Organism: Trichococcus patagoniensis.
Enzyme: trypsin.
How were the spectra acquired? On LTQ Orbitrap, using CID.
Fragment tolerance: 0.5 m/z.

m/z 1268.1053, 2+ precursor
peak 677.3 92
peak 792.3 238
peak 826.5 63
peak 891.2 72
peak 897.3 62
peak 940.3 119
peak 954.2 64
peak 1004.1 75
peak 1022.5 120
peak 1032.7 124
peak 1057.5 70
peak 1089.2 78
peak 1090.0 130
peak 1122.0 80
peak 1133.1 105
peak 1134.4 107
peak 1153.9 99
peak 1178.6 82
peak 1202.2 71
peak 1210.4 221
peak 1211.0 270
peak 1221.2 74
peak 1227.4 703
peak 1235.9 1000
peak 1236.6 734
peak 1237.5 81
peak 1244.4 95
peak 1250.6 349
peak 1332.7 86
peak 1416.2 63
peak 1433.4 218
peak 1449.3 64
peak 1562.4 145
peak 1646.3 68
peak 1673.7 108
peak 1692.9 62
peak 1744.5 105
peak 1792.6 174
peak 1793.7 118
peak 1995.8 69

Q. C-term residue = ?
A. The residue is lysine (K).

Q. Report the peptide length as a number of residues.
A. The peptide has 22 residues.

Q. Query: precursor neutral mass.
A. In daltons, 2534.196, from (m/z − 1.00728) × 2.

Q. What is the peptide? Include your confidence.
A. DLENGTLTEETAQEIVDHFVM(ox)K
P(correct): 99%
Other possibilities: n/a

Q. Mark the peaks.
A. {"y5": 677.3, "y6": 792.3, "y7": 891.2, "y15++": 897.3, "y18++": 1032.7, "y19++": 1089.2, "y9": 1133.1, "y20++": 1153.9, "y21++": 1210.4, "y10-NH3": 1244.4, "y12": 1433.4, "y13": 1562.4, "y14-H2O": 1673.7, "y15": 1792.6, "y15 M+1": 1793.7, "b18": 1995.8}

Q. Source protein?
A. Formate acetyltransferase (C8U37_10827, A0A2T5IKY9), residues 279 to 300.

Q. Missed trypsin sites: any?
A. None present.

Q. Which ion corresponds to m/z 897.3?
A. Assignment for m/z 897.3: y15++, i.e. the last 15 residues (TEETAQEIVDHFVMK), charge 2+.